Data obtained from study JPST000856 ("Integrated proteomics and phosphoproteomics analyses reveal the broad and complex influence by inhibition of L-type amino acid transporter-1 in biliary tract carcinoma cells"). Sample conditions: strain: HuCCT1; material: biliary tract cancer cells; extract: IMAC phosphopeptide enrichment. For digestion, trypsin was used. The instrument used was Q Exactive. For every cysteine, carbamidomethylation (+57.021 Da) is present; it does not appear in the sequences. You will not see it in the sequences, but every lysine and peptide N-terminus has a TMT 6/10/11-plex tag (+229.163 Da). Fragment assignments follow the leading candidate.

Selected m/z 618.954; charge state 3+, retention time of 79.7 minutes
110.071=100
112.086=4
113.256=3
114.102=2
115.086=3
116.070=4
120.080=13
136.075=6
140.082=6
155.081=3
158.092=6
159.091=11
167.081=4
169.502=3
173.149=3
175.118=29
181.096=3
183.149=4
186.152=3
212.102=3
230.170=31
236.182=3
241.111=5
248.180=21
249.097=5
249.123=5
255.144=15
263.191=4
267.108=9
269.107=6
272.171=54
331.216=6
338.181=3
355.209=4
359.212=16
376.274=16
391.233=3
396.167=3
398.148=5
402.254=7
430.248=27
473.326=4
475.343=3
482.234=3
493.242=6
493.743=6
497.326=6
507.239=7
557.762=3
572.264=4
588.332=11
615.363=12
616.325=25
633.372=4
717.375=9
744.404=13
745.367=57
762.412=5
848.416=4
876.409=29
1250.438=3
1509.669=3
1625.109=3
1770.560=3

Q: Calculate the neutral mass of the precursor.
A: 1853.840 Da, where the mass equals 3 times (m/z − 1.00728).

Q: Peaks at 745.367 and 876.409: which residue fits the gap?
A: gap=131.042; residue=methionine (M); residue mass=131.040

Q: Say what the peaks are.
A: 110.071 -> immonium H; 112.086 -> immonium R-NH3; 120.080 -> immonium F; 158.092 -> y1-NH3; 159.091 -> immonium W; 175.118 -> y1; 230.170 -> whole tag; 241.111 -> int(MH-CO); 249.097 -> int(HE-H2O); 255.144 -> y2-NH3; 267.108 -> int(HE); 269.107 -> int(MH); 272.171 -> y2; 331.216 -> a1; 355.209 -> y3-H3PO4; 359.212 -> b1; 398.148 -> int(EMH); 402.254 -> a2; 430.248 -> b2; 507.239 -> b6++; 588.332 -> a3; 615.363 -> y5-H3PO4; 616.325 -> b3; 717.375 -> a4; 744.404 -> y6-H3PO4; 745.367 -> b4; 848.416 -> a5; 876.409 -> b5

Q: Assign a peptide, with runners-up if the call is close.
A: EAWEMHEFLT[Phospho]PR
Probability correct: 0.99